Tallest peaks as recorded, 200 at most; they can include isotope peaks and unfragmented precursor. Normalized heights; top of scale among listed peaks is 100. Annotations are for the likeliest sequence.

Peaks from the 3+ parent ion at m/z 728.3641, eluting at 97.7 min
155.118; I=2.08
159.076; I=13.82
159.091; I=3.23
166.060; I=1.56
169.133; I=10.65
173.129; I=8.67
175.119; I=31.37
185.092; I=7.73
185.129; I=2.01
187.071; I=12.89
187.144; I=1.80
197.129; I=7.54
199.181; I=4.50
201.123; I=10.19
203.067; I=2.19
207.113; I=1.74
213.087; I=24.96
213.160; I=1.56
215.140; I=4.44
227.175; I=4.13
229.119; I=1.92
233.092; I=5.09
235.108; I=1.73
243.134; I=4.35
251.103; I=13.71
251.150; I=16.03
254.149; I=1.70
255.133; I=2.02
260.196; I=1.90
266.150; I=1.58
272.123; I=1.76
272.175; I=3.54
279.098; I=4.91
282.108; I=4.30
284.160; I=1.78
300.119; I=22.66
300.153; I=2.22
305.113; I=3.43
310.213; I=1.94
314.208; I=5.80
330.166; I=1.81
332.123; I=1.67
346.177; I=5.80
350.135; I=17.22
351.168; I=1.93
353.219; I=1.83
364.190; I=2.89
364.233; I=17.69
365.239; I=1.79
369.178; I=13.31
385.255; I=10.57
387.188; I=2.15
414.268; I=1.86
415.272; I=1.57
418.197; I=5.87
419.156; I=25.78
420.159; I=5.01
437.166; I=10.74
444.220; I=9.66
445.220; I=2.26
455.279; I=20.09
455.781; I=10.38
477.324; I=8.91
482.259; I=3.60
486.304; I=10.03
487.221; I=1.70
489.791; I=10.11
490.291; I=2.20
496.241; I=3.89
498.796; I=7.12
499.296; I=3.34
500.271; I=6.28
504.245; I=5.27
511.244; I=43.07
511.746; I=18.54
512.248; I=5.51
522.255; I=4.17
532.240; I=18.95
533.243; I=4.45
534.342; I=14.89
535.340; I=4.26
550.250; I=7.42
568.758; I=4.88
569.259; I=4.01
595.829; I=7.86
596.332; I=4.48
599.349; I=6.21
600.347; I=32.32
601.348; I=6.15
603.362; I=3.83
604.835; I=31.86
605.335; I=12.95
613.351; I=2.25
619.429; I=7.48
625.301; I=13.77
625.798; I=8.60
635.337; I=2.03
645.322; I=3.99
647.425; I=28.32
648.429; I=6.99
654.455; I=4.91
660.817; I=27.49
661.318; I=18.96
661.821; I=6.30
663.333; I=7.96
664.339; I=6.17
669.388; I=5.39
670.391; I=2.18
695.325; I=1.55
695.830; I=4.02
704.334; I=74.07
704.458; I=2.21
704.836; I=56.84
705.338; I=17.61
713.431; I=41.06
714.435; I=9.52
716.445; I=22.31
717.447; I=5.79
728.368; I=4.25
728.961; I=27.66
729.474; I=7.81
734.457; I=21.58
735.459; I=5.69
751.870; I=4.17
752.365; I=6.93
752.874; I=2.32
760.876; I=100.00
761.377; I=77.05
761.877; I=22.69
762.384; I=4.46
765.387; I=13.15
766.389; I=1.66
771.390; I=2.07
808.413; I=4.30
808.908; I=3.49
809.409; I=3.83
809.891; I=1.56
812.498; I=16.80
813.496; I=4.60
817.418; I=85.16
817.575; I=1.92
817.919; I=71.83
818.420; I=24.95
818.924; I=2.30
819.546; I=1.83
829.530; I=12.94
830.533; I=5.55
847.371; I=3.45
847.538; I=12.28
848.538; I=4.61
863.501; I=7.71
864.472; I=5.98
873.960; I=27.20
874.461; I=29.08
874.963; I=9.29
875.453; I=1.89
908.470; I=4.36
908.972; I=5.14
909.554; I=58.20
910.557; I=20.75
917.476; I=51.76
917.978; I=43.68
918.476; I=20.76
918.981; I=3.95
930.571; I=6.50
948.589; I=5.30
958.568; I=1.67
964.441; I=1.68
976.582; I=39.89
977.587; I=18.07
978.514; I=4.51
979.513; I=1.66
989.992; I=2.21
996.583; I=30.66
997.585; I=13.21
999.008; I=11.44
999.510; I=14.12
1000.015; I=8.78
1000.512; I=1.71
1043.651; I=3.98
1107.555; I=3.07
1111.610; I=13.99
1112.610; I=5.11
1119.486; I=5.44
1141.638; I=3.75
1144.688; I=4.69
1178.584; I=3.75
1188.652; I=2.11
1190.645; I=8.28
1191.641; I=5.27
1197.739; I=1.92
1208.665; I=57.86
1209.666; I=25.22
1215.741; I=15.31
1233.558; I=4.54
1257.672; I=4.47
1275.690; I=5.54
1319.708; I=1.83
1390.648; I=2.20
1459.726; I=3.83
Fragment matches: 175.119 y(1), 444.220 y(4), 511.244 y(9)²⁺, 568.758 y(10)²⁺, 625.301 y(11)²⁺, 660.817 y(12)²⁺, 704.334 y(13)²⁺, 760.876 y(14)²⁺, 817.418 y(15)²⁺, 873.960 y(16)²⁺, 917.476 y(17)²⁺, 999.008 y(18)²⁺, 187.071 b(2), 350.135 b(3), 437.166 b(4), 550.250 b(5), 663.333 b(6), 1119.486 y(10)-NH3, 695.325 y(13)-H2O²⁺, 751.870 y(14)-H2O²⁺, 752.365 y(14)-NH3²⁺, 808.413 y(15)-H2O²⁺, 908.470 y(17)-H2O²⁺, 332.123 b(3)-H2O, 419.156 b(4)-H2O, 532.240 b(5)-H2O, 645.322 b(6)-H2O, 159.076 a(2), 522.255 a(5), 635.337 a(6), 173.129 int. SL-CO, 185.129 int. AI, 199.181 int. LI-CO, 201.123 int. SL, 207.113 int. AY-CO, 227.175 int. LI, 229.119 int. ID, 233.092 int. YS-H2O, 235.108 int. AY, 251.103 int. YS, 300.153 int. AID, 314.208 int. SLI, 387.188 int. SAID, 420.159 b(4)-H2O M+1, 445.220 y(4) M+1, 511.746 y(9)²⁺ M+1, 512.248 y(9)²⁺ M+2, 533.243 b(5)-H2O M+1, 569.259 y(10)²⁺ M+1, 625.798 y(11)²⁺ M+1, 661.318 y(12)²⁺ M+1, 661.821 y(12)²⁺ M+2, 664.339 b(6) M+1, 704.836 y(13)²⁺ M+1, 705.338 y(13)²⁺ M+2, 752.874 y(14)-NH3²⁺ M+1, 761.377 y(14)²⁺ M+1, 761.877 y(14)²⁺ M+2, 762.384 y(14)²⁺ M+3, 808.908 y(15)-H2O²⁺ M+1, 809.409 y(15)-H2O²⁺ M+2, 817.919 y(15)²⁺ M+1, 818.420 y(15)²⁺ M+2, 818.924 y(15)²⁺ M+3, 874.461 y(16)²⁺ M+1, 874.963 y(16)²⁺ M+2, 908.972 y(17)-H2O²⁺ M+1, 917.978 y(17)²⁺ M+1, 918.476 y(17)²⁺ M+2, 918.981 y(17)²⁺ M+3, 999.510 y(18)²⁺ M+1, 1000.015 y(18)²⁺ M+2, 1000.512 y(18)²⁺ M+3
Peptide candidates:
1. DAYSLILSAIDNGSYRPGDR (very strong, 99%)
Mods: none
Molecular formula: C94H147N27O33
Monoisotopic mass: 2182.0655 Da
Precursor error: +2.3 ppm
Intensity explained: 52%
Cleavages seen: 12 of 19
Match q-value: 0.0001
Protein match: Transcriptional regulator, GntR family (Pden_3944, A1B916)
Protein positions: 3-22
Observed mass: 2182.070 Da
Looks chimeric with: LHLLGISLEPDSPVLNTPLR, 3+, precursor 728.75. Ions: 251.150 b(2), 364.233 b(3), 385.255 y(3), 486.304 y(4), 534.342 b(5), 600.347 y(5), 647.425 b(6), 713.431 y(6), 734.457 b(7), 812.498 y(7), 847.538 b(8), 909.554 y(8), 976.582 b(9), 996.583 y(9), 1111.610 y(10), 1208.665 y(11), 1275.690 b(12)

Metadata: The sample originates from Paracoccus denitrificans SD1. Sample details: material: cells. The peptides come from proteins digested with trypsin. The instrument in this experiment was Orbitrap Exploris 480; ions were fragmented by HCD.